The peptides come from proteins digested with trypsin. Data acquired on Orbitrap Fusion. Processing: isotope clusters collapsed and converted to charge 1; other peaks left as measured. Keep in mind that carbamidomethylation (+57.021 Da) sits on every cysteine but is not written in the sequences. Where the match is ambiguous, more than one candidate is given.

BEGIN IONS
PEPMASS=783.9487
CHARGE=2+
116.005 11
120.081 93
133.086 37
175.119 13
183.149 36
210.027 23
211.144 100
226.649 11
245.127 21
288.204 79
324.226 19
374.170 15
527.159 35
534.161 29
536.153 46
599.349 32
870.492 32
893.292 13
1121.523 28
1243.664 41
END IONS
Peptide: LPLPFESAIPVDLR [fairly high]
Formula: C74H119N17O20; Error: +0.7 ppm; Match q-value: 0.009; Observed mass: 1565.883 Da
Peaks accounted for: 120.081 (immonium F) | 175.119 (y1) | 183.149 (a2) | 211.144 (b2) | 245.127 (internal PF) | 288.204 (y2) | 324.226 (b3) | 374.170 (internal PFE) | 599.349 (y5) | 870.492 (y8) | 1243.664 (y11)